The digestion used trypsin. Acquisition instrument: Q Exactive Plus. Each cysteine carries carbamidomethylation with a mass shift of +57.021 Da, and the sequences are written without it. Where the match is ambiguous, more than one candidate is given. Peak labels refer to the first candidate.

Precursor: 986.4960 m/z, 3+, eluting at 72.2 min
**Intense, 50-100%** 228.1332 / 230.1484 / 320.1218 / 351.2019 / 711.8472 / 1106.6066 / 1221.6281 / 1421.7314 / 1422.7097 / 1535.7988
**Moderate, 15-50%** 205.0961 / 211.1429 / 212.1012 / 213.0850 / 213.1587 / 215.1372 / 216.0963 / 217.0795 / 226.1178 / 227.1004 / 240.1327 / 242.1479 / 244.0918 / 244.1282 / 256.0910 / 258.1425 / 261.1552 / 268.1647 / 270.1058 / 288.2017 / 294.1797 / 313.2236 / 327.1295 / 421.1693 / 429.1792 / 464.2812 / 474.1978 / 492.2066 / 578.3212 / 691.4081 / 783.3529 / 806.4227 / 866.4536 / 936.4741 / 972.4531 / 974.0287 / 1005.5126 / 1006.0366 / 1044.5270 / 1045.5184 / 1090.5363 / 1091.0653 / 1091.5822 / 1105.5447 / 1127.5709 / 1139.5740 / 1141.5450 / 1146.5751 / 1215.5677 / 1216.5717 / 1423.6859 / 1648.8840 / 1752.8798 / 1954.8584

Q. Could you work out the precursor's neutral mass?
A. M = (m/z − 1.00728) × 3 = 2956.466 Da.

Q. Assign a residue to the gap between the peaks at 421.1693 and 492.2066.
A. A difference of 71.0373 is observed; it matches alanine (A), residue mass 71.0371.

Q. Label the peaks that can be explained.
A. 294.1797 y2 +FK | 351.2019 y3 +G | 464.2812 y4 +I | 578.3212 y5 +N | 691.4081 y6 +I | 1106.6066 y10 | 1221.6281 y11 +D | 1535.7988 y14 +NSL | 1648.8840 y15 +L | 1005.5126 y18++ +LTM(ox) | 205.0961 b2 +FG | 320.1218 b3 +D | 421.1693 b4 +T | 492.2066 b5 +A | 474.1978 b5-H2O | 226.1178 TAA-H2O internal | 244.1282 TAA internal

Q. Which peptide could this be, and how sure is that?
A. FGDTAANTGILTM(ox)LNSLDATKDINIGFK
Estimated probability: 0.90

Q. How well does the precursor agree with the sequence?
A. The expected m/z is 986.5023, making the error -6.4 ppm.